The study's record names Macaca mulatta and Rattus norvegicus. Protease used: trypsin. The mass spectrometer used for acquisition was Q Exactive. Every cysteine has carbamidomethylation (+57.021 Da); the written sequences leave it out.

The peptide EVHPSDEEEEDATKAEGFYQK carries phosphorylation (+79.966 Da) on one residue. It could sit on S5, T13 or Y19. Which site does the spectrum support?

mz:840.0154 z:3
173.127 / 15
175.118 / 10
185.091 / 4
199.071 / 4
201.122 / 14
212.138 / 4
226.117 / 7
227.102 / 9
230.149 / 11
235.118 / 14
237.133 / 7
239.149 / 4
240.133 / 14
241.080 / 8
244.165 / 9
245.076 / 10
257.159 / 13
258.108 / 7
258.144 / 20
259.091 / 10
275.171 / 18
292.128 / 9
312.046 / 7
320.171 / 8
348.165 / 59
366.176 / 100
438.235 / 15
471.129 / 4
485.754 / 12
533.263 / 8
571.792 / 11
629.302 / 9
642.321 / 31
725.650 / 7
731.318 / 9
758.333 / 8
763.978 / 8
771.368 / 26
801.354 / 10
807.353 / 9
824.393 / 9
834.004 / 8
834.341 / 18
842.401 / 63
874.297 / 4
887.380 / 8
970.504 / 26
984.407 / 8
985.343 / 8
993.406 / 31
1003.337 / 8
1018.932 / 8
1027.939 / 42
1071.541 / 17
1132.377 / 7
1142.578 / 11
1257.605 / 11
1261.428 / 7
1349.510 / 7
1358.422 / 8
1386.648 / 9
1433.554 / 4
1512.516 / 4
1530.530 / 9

Localized to S5: EVHPS[+79.9663]DEEEEDATKAEGFYQK. ion(s): y9 at 1071.541, y10 at 1142.578 and y11 at 1257.605 | fits: S5 | does not fit: T13. For y5 at 642.321, y6 at 771.368 and y7 at 842.401, S5 gives a match and placement on Y19 gives none.

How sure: 99%
Assigned peaks:
y2 +QK	275.17
y3 +Y	438.24
y5 +GF	642.32
y6 +E	771.37
y7 +A	842.40
y8 +K	970.50
y8²⁺	485.75
y9 +T	1071.54
y10 +A	1142.58
y10²⁺	571.79
y11 +D	1257.61
y11²⁺	629.30
y12 +E	1386.65
y19³⁺	763.98
b3 +EVH	366.18
b7	874.30
b8 +E	1003.34
b9 +E	1132.38
b10 +E	1261.43
y2-H2O	257.16
y2-NH3	258.14
y7-H2O	824.39
y18-H3PO4²⁺	1027.94
b3-H2O	348.17
b11-H2O	1358.42
b12-H3PO4	1349.51
b13-H2O	1530.53
a2	201.12
precursor-H3PO4³⁺	807.35
precursor-H2O³⁺	834.00
precursor-NH3³⁺	834.34
TK-H2O internal	212.14
TK internal	230.15
HP internal	235.12
VH internal	237.13
EE-H2O internal	241.08
DE internal	245.08
AEG internal	258.11
EE internal	259.09
YQ internal	292.13